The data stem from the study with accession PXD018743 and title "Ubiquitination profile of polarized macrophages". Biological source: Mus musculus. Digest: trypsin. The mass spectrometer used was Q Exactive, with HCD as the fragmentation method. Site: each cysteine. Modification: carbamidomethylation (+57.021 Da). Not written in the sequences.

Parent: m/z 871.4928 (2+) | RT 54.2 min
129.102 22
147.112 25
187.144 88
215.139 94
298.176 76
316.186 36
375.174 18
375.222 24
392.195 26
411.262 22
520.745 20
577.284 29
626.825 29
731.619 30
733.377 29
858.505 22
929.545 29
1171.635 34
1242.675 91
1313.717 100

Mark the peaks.
* 147.112 = y1 +K
* 375.222 = y3 +VE
* 858.505 = y6 +LQK[GG]
* 929.545 = y7 +A
* 1171.635 = y9 +NQ
* 1242.675 = y10 +A
* 1313.717 = y11 +A
* 215.139 = b2 +TL
* 316.186 = b3 +T
* 129.102 = y1-H2O
* 298.176 = b3-H2O
* 411.262 = b4-H2O
* 187.144 = a2

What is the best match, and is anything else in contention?
TLTLAANQALQK[GG]VEK
Match confidence: 99%

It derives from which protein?
BC094435 protein (BC094435, Q0VGN5), residues 246 to 260 (not unique: other genes encoding it, 3).

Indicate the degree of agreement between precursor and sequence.
Calculation gives m/z 871.4940, hence an error of -1.3 ppm.